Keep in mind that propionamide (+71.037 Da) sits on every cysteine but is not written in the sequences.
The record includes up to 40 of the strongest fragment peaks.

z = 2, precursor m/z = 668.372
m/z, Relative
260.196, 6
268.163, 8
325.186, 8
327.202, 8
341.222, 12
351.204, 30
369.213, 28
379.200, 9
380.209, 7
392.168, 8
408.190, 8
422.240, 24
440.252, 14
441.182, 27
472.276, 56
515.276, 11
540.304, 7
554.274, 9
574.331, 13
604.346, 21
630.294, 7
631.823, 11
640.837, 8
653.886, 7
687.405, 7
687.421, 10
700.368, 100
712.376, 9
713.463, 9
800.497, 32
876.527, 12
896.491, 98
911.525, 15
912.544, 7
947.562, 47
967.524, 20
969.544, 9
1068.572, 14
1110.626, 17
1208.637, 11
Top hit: (+26)-LQTAPVPMPDLK [0.90]
Calculated monoisotopic mass: 1334.7268 Da
Share of listed intensity explained: 57%
Backbone bonds with an ion: 6 of 11
Protein: Microtubule-associated protein tau (MAPT, P10636)
Neutral mass: 1334.729 Da
Stretches of unproven order: L1-Q2, P5-V6, P7-M8, P9-D10, L11-K12
Fragment assignments:
y2: 260.196
y4: 472.276
y6: 700.368
y8: 896.491
y9: 967.524
y10: 1068.572
b2: 268.163
b3: 369.213
b4: 440.252
b3-18: 351.204
b4-18: 422.240
a3: 341.222
int PMPD: 441.182

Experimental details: The sample derives from Homo sapiens. Pathological Tau was isolated from post-mortem brains of people with different tauopathies (Alzheimer disease, familial AD, chronic traumatic encephalopathy, corticobasal degeneration, Pick's disease, progressive supranuclear palsy, dementia with Lewy bodies) and healthy controls to map disease-specific post-translational modifications. This subset holds data-dependent acquisition runs of sarkosyl-insoluble Tau fractions from Alzheimer disease and chronic traumatic encephalopathy cases. The digestion used trypsin. Recorded on timsTOF Pro.